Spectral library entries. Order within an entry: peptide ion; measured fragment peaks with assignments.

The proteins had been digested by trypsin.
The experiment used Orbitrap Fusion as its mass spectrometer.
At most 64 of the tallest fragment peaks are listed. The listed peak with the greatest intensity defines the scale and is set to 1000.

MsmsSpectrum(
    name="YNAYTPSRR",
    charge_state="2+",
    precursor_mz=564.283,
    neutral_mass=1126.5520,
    peakList=[(278.113,1000,"b2"),(542.269,868),(349.150,857,"b3"),(555.774,850,"precursor-NH3^2+"),(136.075,754,"imm Y"),(175.119,736,"y1"),(555.278,630,"precursor-H2O^2+"),(515.303,558,"y4"),(599.324,500,"y5-NH3"),(498.278,491,"y4-NH3"),(482.751,482,"y8^2+"),(833.423,392,"y7-NH3"),(425.730,373,"y7^2+"),(762.385,315,"y6-NH3"),(616.350,304,"y5"),(953.438,288,"b8"),(971.450,281),(488.234,237),(546.764,233),(390.210,218,"y6^2+"),(233.092,215),(467.191,213),(779.413,199,"y6"),(261.086,177,"b2-NH3"),(258.155,142,"y4^2+"),(850.448,142,"y7"),(308.680,130,"y5^2+"),(250.118,128,"a2"),(947.462,110,"y8-NH3"),(484.218,102,"a4"),(538.252,100),(112.087,92,"imm R-NH3"),(596.236,83,"b5-NH3"),(262.401,81),(474.239,75,"y8-NH3^2+"),(511.786,68),(173.452,66),(613.257,66,"b5"),(359.203,64),(304.130,60),(158.092,57,"y1-NH3"),(450.196,56,"internal NAYT"),(442.239,55,"internal TPSR"),(676.327,55),(605.302,55),(512.213,52,"b4"),(341.192,51,"internal PSR"),(432.185,50),(549.283,50),(595.246,48,"b5-H2O"),(790.408,47),(207.113,45),(623.313,45),(465.228,44),(925.452,42,"a8"),(336.155,41,"internal AYT"),(534.266,40),(806.434,40),(186.088,40,"internal NA"),(574.327,40),(675.870,39),(226.119,37),(510.761,37),(331.221,36,"y2")]
)
ID confidence: 99%

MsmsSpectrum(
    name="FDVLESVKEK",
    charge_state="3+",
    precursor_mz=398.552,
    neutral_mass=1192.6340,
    peakList=[(120.080,1000,"imm F"),(719.392,403,"y6"),(187.107,402,"internal SV"),(832.474,319,"y7"),(590.350,281,"y5"),(416.742,168,"y7^2+"),(215.102,158,"internal DV"),(185.164,155,"internal VL-CO"),(129.102,135,"y1-H2O"),(217.097,134),(235.107,128,"a2"),(263.102,115,"b2"),(404.250,111,"y3"),(701.381,89,"y6-H2O"),(215.139,86,"internal LE-CO"),(243.133,83,"internal LE"),(523.790,78,"y9^2+"),(213.159,60,"internal VL"),(466.277,58,"y8^2+"),(444.245,51,"internal ESVK"),(503.318,51,"y4"),(276.155,47,"y2"),(351.195,46,"y6-H2O^2+"),(258.145,42,"y2-H2O"),(573.288,42),(191.117,38),(686.370,37),(147.112,36,"y1"),(362.171,34,"b3"),(328.186,33,"internal DVL"),(240.134,32),(555.278,31),(187.144,31),(130.086,27,"y1-NH3"),(411.223,25),(386.239,24,"y3-H2O"),(295.679,23,"y5^2+"),(407.737,21,"y7-H2O^2+"),(814.466,21,"y7-H2O"),(330.166,21,"internal LES"),(426.234,20),(228.170,20,"internal VK"),(169.097,18,"internal SV-H2O"),(572.337,17,"y5-H2O"),(429.236,16,"internal VLES"),(298.139,16),(360.200,16,"y6^2+"),(312.155,16,"internal LES-H2O"),(668.360,14),(704.383,14),(159.113,14,"internal SV-CO"),(796.452,14),(683.371,14),(142.086,13),(481.269,12),(315.203,11,"internal SVK"),(127.086,10),(514.785,10,"y9-H2O^2+")]
)
ID confidence: 99%

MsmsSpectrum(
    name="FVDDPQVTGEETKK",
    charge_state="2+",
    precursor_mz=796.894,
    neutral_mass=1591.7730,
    peakList=[(1116.588,1000,"y10"),(558.799,796,"y10^2+"),(219.149,746,"a2"),(792.410,517,"y7"),(477.198,406,"b4"),(1346.635,359,"y12"),(247.144,330,"b2"),(891.476,268,"y8"),(673.826,223,"y12^2+"),(616.310,196,"y11^2+"),(691.361,191,"y6"),(836.357,173),(352.198,167),(362.171,144,"b3"),(226.118,136,"internal PQ"),(801.375,133,"b7"),(743.397,108),(1231.613,105,"y11"),(788.391,89,"precursor-H2O^2+ isotope"),(903.423,86),(1019.534,85,"y9"),(723.860,83,"y13^2+ isotope"),(702.307,82,"b6"),(772.359,82),(723.358,80,"y13^2+"),(481.227,79),(1025.457,71),(1024.446,69),(961.455,68),(1087.451,68),(787.886,66,"precursor-H2O^2+"),(902.370,65),(438.723,65),(900.352,65),(325.187,63,"internal PQV"),(552.242,62),(452.723,61),(438.224,61),(678.299,61),(960.454,60),(1098.574,60,"y10-H2O"),(970.475,60),(376.255,60,"y3"),(779.368,60),(964.906,59),(565.279,59),(187.144,56),(452.221,56),(541.279,55),(330.129,54,"internal VDD"),(173.451,53),(967.437,52),(774.384,52),(1086.454,51),(599.787,51),(136.075,51),(1001.440,47),(505.301,46,"y4"),(1002.486,45),(480.224,45),(1000.423,43),(679.293,43),(689.298,43),(778.378,43)]
)
ID confidence: 99%